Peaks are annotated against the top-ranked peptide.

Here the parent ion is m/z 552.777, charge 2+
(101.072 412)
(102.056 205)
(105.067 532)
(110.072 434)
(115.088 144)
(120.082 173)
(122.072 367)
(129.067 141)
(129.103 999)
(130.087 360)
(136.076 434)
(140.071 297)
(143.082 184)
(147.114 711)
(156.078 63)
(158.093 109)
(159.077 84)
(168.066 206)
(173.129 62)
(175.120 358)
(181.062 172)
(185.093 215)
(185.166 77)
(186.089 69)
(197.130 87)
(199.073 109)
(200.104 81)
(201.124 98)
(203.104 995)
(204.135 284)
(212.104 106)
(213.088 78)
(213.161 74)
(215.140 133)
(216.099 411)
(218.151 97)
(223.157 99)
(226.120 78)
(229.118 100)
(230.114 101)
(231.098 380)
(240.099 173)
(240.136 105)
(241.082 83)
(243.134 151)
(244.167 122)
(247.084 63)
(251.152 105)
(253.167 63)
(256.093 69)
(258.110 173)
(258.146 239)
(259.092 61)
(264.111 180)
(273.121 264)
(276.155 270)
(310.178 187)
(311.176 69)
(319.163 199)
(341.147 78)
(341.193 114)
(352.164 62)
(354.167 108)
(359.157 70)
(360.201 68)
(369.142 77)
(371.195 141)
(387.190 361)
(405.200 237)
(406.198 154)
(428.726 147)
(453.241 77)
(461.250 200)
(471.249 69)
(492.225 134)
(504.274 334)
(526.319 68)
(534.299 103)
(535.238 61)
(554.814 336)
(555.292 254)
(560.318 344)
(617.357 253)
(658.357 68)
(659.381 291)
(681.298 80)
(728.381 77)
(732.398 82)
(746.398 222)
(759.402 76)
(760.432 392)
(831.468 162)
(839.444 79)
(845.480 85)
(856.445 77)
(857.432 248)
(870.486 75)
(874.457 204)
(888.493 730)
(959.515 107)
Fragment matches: 147.114 [y1 +K], 276.155 [y2 +E], 405.200 [y3 +E], 504.274 [y4 +V], 617.357 [y5 +L], 746.398 [y6 +E], 874.457 [y7 +Q], 231.098 [b2 +TE], 359.157 [b3 +Q], 129.103 [y1-H2O], 130.087 [y1-NH3], 258.146 [y2-H2O], 387.190 [y3-H2O], 728.381 [y6-H2O], 856.445 [y7-H2O], 857.432 [y7-NH3], 428.726 [y7-H2O++], 213.088 [b2-H2O], 341.147 [b3-H2O], 203.104 [a2], 371.195 [QEL internal], 471.249 [ELVE internal], 101.072 [Q immonium], 102.056 [E immonium]
Potential peptides:
* TEQELVEEK - 99%
PTMs: none
Molecular formula: C46H77N11O20
Calculated monoisotopic mass: 1103.5346 Da
Protein's organism: Candida albicans
Order not fixed by the main ion series: T1-E2
Apparently also in the isolation window: SQGATVVTGGAR (2+, m/z 552.30): 175.120 [y1], 216.099 [b2], 273.121 [b3], 360.201 [y4], 461.250 [y5], 560.318 [y6], 760.432 [y8], 831.468 [y9], 888.493 [y10]

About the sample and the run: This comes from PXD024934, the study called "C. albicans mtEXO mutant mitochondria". The sample is from Candida albicans. The protease used was trypsin. Acquisition details: instrument LTQ Orbitrap Elite, fragmentation HCD.